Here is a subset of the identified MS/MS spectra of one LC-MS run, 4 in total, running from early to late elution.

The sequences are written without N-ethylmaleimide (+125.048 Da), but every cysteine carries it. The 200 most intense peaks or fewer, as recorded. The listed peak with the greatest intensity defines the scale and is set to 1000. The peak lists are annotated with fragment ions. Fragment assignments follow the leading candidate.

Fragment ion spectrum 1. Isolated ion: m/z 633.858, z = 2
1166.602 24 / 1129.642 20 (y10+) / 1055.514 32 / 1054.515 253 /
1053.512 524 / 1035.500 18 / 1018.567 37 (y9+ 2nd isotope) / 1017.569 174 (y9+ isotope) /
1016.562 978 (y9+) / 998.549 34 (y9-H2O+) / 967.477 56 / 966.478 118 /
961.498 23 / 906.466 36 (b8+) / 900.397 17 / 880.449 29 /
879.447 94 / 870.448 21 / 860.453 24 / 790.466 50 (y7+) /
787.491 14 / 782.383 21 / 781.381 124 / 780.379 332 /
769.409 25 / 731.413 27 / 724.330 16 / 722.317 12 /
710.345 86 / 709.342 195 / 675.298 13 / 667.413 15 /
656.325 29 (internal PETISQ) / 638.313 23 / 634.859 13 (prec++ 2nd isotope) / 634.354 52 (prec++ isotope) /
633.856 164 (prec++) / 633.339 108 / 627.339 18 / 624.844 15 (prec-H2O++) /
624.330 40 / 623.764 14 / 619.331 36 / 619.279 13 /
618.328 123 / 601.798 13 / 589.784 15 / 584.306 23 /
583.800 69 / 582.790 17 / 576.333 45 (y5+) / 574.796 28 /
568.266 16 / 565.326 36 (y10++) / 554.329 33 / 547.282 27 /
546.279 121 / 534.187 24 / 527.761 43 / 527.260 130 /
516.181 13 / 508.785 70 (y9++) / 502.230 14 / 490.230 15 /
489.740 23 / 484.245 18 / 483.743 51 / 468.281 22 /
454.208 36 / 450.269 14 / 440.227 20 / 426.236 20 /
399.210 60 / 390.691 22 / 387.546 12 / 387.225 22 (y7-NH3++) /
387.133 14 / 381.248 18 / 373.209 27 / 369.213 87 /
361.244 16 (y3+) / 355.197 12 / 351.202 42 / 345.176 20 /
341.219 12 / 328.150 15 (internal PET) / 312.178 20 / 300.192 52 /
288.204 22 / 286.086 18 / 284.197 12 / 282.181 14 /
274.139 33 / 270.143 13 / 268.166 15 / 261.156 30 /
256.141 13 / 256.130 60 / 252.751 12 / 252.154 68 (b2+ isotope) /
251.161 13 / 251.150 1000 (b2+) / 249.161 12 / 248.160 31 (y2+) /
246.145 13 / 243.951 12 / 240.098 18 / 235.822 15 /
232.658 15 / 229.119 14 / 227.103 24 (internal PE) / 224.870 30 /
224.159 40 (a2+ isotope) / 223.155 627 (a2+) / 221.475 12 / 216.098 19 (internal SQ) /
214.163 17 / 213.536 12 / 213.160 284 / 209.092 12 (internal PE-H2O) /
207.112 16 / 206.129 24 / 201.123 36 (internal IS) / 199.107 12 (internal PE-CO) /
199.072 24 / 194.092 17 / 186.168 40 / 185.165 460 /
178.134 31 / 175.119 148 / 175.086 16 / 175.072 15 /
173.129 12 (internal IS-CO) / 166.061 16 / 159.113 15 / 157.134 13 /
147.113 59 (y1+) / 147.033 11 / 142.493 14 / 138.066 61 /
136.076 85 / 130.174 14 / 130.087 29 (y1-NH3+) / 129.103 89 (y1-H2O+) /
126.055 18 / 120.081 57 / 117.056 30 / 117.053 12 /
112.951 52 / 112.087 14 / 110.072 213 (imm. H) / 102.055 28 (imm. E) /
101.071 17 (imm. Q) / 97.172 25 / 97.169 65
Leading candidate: HLPETISQLTK 99%
Elemental formula: C56H95N15O18
Monoisotopic mass: 1265.6980 Da
Order not fixed by the main ion series: P3-E4, T5-I6, S7-Q8
Likely interfering peptide: VLSSVAYFSHR, charge 2, m/z 633.34; its peaks: 175.119 -> y1+, 213.160 -> b2+, 300.192 -> b3+, 312.178 -> y2+, 399.210 -> y3+, 546.279 -> y4+, 709.342 -> y5+, 780.379 -> y6+, 879.447 -> y7+, 966.478 -> y8+, 1053.512 -> y9+

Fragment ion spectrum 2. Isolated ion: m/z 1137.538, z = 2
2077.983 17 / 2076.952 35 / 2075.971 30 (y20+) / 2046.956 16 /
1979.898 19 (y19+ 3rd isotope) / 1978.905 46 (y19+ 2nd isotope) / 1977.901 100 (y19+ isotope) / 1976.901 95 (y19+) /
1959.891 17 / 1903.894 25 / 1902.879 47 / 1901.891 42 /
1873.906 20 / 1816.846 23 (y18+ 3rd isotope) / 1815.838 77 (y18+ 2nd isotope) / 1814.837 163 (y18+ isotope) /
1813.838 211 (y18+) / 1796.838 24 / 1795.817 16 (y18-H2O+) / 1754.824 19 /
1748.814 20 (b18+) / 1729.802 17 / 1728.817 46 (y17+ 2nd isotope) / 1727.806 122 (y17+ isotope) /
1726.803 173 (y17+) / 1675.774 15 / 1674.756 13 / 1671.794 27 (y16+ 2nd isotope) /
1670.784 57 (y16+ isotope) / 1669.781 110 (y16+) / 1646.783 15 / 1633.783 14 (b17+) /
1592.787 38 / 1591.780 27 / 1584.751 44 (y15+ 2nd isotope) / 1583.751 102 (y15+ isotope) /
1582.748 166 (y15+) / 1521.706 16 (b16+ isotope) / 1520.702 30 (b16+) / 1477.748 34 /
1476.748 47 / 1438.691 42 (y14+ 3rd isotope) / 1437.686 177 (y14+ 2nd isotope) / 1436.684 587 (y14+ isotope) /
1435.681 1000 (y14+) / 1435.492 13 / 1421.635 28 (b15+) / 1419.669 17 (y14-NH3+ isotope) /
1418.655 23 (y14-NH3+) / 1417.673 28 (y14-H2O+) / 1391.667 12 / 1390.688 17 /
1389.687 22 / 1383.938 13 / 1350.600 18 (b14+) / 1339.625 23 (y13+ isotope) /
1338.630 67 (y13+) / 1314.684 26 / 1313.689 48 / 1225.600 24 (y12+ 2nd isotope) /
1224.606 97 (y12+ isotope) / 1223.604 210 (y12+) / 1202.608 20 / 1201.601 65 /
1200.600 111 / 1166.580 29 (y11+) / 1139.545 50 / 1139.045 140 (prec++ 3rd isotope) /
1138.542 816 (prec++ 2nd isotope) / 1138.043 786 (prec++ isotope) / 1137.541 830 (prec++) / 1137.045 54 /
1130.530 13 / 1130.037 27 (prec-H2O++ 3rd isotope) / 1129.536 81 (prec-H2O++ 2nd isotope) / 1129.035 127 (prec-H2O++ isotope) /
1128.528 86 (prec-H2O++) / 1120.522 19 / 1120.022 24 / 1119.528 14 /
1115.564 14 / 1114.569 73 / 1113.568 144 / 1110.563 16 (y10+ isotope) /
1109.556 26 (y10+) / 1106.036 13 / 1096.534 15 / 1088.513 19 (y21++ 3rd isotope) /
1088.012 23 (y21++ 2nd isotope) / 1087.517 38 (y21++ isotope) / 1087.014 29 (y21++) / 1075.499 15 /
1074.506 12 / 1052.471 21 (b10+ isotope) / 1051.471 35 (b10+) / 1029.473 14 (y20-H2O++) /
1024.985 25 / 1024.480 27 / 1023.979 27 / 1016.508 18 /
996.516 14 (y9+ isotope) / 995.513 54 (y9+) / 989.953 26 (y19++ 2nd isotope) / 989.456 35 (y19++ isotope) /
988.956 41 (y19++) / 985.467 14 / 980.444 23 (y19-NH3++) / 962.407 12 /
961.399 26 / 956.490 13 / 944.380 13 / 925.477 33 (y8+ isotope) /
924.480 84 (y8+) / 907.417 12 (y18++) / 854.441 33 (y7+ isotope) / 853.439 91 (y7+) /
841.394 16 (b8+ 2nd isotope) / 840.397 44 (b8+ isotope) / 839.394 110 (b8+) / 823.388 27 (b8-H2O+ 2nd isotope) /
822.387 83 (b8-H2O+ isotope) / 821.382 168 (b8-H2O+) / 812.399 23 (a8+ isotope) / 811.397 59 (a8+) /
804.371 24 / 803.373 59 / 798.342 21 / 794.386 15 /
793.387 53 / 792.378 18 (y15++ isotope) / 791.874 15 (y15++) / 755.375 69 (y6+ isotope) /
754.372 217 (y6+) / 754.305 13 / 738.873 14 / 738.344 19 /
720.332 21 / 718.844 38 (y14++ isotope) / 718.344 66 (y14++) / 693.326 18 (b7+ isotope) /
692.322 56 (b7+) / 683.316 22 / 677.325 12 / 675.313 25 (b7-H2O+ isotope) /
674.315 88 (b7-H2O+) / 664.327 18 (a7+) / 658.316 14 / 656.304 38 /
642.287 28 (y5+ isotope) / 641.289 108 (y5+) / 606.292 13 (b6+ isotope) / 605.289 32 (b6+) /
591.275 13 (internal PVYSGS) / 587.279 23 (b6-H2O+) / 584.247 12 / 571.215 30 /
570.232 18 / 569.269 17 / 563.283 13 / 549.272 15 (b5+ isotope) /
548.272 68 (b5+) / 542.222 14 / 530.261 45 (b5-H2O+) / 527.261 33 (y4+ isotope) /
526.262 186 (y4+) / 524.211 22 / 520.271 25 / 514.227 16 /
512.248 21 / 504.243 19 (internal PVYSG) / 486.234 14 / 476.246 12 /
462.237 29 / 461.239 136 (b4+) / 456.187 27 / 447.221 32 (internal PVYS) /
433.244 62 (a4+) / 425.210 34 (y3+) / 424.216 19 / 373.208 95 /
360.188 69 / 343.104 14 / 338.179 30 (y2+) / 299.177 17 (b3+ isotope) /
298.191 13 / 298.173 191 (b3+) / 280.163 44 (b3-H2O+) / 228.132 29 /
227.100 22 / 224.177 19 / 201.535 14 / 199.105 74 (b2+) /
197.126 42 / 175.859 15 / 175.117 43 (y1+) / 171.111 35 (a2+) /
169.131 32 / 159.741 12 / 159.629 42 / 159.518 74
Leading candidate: TPVYSGSFPDGGNAAVLDTSYR 99%
Elemental formula: C100H148N26O35
Monoisotopic mass: 2273.0600 Da
Order not fixed by the main ion series: none

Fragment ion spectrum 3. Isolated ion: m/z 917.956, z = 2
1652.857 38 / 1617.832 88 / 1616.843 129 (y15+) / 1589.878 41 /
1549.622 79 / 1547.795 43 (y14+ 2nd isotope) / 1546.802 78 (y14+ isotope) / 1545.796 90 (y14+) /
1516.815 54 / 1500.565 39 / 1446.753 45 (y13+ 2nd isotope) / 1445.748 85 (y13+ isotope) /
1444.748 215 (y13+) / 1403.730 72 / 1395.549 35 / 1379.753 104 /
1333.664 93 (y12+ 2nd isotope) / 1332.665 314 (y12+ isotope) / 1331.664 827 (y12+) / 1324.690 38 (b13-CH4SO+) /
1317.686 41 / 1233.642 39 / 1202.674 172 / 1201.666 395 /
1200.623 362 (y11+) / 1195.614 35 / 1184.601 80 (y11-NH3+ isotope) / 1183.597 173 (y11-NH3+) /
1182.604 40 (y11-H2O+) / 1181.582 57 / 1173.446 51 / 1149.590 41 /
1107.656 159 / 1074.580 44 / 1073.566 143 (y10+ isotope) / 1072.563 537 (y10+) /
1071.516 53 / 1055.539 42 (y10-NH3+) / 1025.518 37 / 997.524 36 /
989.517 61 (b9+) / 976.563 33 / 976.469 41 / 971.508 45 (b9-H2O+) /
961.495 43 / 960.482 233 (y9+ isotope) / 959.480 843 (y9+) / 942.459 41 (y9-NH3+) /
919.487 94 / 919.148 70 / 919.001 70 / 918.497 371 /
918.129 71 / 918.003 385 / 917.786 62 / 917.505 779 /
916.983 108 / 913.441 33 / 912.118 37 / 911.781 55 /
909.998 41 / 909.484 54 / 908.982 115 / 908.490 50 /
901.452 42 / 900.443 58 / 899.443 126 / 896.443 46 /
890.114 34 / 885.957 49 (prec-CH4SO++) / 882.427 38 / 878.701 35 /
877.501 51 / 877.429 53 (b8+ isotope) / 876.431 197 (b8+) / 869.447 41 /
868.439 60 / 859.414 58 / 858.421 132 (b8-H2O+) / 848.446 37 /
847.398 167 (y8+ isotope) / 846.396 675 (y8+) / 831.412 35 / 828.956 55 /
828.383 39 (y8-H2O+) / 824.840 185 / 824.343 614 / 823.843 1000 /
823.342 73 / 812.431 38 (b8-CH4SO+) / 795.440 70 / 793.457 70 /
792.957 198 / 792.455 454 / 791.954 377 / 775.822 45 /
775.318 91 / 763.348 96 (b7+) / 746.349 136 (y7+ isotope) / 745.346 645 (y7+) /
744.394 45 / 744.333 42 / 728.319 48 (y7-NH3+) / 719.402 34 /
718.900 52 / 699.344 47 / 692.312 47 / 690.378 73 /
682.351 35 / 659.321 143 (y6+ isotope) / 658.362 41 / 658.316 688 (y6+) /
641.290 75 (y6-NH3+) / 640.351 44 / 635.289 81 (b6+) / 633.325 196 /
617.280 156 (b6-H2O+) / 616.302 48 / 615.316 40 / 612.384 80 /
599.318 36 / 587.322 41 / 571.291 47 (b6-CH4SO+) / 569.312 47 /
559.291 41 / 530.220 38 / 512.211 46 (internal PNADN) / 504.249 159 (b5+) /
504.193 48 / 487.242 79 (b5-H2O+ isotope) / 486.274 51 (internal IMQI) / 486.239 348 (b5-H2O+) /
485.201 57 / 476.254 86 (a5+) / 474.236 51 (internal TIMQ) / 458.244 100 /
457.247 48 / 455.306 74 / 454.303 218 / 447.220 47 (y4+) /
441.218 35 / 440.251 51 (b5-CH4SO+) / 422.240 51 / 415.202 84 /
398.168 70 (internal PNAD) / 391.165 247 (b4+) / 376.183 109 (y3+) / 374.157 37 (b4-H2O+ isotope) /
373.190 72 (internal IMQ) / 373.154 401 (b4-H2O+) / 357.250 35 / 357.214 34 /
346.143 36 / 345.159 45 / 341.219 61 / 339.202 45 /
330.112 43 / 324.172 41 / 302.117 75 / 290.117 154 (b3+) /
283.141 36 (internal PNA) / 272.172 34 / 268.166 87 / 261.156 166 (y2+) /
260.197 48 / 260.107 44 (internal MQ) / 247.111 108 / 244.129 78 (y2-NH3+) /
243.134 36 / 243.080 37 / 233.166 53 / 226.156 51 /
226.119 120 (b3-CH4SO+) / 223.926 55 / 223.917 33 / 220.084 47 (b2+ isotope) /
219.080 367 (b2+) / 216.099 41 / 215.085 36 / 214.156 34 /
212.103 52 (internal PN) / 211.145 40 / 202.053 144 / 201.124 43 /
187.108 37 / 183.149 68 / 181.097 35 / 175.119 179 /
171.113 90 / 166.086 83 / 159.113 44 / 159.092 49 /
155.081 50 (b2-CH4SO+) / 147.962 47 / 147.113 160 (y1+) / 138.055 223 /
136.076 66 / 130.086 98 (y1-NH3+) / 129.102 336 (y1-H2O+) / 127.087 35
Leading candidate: AM(+15.99)ATIMQIITSPNADNK 99%
Elemental formula: C76H131N21O27S2
Monoisotopic mass: 1833.8965 Da
Order not fixed by the main ion series: A1-M2, P12-N13

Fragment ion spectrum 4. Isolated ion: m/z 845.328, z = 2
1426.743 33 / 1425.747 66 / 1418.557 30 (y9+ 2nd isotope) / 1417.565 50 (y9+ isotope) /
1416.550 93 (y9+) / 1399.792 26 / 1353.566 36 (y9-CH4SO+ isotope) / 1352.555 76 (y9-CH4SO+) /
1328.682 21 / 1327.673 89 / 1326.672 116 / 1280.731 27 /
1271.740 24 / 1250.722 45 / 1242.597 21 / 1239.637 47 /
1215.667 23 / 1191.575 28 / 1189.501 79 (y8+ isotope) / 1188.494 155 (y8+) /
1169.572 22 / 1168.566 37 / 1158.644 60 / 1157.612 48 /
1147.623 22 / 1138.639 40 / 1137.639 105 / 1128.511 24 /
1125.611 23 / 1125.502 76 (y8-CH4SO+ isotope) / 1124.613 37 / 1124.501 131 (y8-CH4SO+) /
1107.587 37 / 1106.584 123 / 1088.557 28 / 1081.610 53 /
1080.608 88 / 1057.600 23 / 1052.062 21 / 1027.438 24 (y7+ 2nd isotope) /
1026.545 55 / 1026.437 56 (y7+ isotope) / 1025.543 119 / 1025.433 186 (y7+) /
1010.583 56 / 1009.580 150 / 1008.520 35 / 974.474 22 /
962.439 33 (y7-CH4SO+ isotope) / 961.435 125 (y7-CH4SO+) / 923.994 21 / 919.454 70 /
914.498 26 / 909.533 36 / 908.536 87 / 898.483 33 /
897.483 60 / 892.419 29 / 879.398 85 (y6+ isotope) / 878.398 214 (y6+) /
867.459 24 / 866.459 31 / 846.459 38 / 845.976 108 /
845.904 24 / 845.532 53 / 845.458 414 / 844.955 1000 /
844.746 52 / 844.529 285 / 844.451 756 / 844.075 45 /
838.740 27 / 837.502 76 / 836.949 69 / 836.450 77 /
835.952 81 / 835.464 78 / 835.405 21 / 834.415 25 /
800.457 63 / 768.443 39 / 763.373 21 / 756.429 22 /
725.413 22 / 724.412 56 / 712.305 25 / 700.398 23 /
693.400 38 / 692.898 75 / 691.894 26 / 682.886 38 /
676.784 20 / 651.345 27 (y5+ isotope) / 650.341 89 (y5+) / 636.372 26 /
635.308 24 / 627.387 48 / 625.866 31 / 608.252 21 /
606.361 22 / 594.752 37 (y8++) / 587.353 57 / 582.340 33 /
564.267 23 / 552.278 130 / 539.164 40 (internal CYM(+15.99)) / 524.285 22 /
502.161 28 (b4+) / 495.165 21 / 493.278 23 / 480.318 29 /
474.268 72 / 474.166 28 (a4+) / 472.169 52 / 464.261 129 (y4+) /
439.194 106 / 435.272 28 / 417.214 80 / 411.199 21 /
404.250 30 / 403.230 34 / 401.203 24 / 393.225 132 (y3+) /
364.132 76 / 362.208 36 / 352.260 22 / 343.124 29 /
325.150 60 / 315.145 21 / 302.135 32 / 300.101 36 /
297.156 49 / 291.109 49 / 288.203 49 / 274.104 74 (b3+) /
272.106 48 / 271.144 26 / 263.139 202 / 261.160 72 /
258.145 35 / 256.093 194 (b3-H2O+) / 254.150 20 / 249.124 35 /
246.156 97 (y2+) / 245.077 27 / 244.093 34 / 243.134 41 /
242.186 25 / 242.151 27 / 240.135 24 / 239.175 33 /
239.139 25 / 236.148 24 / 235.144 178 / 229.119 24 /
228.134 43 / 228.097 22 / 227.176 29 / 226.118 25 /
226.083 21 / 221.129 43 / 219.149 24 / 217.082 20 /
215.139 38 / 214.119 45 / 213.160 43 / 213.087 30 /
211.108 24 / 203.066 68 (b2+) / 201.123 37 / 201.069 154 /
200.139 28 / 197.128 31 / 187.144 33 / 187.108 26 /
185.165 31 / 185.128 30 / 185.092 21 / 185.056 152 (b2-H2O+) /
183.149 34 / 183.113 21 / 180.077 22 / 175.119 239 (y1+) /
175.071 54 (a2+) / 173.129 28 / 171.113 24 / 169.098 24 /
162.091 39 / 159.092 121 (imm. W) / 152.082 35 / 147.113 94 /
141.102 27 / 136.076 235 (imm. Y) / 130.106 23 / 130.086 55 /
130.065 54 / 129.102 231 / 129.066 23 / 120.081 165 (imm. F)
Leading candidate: DSACYM(+15.99)CWAFAR 99%
Elemental formula: C74H100N18O22S3
Monoisotopic mass: 1688.6422 Da
Order not fixed by the main ion series: D1-S2

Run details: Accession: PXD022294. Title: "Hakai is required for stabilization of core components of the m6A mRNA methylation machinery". Taxonomy: Drosophila melanogaster. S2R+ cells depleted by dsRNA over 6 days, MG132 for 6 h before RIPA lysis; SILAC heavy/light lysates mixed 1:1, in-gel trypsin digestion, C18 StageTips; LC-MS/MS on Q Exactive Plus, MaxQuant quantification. Experimental condition: strain: S2R+; material: cells; genotype: control knockdown (lacZ dsRNA). The protein sample was treated with trypsin for digestion. Instrument and fragmentation method: Q Exactive Plus, HCD.